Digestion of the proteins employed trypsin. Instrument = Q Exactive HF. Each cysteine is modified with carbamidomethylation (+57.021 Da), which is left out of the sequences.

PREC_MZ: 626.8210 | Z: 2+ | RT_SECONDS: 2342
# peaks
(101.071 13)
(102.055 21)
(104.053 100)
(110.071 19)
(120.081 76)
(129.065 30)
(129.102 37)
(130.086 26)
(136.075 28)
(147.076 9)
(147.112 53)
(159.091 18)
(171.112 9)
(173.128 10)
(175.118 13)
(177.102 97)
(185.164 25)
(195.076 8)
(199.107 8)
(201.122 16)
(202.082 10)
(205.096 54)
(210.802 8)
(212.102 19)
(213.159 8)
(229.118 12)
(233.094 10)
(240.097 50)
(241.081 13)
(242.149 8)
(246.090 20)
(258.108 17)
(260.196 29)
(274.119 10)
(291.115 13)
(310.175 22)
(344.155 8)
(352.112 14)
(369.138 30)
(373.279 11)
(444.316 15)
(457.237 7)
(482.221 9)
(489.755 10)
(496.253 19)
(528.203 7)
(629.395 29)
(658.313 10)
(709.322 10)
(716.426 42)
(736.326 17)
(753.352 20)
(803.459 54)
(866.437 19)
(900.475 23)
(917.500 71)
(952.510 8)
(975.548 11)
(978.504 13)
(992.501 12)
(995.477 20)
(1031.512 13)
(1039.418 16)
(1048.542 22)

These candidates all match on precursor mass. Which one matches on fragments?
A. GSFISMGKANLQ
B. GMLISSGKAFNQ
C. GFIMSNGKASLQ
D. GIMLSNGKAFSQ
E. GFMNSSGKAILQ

E, which is GFMNSSGKAILQ. The b and y ions that match come to 1 for A, 1 for B, 3 for C, 2 for D and 7 for E.

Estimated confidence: secure
Annotated peaks: imm(Q) (101.07), imm(M) (104.05), imm(F) (120.08), y1-H2O (129.07), y1 (147.08), a2 (177.10), NS internal (202.08), b2 (205.10), y2-H2O (242.15), MN internal (246.09), y6 (629.40), y7 (716.43), y8 (803.46), y9-NH3 (900.48), y9 (917.50), y10-NH3 (1031.51), y10 (1048.54)